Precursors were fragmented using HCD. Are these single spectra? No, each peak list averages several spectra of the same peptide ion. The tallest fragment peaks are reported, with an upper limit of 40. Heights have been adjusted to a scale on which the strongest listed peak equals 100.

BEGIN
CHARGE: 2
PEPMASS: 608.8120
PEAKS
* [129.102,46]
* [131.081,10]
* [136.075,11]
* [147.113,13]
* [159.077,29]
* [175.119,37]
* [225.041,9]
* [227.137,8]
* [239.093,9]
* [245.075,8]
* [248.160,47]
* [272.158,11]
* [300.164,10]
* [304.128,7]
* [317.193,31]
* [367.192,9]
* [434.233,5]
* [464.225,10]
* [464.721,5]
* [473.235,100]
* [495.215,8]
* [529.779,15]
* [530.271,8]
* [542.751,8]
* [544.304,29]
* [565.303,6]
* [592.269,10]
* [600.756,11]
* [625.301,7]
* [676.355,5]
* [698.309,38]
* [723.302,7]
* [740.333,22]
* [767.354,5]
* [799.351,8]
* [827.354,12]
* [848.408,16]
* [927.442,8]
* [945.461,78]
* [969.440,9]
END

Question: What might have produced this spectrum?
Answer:
- SALPGDKNADTK - 99%

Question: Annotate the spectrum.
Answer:
- y9++, 473.24
- y9, 945.46
- y2, 248.16
- y1-H2O, 129.10
- b2, 159.08
- y8, 848.41
- y10++, 529.78
- y1, 147.11
- b3, 272.16
- y9-H2O++, 464.23
- a2, 131.08
- b10, 969.44
- y9-H2O, 927.44
- y11++, 565.30
- y6, 676.36
- y9-NH3++, 464.72
- y4, 434.23

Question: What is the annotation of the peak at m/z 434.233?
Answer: m/z 434.233 corresponds to y4, i.e. the last 4 residues (ADTK), charge 1+.

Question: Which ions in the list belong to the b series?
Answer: b2, b3 and b10.

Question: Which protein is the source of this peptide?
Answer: Glycine betaine/proline betaine-binding periplasmic protein (proX, P0AFM2), residues 232 to 243.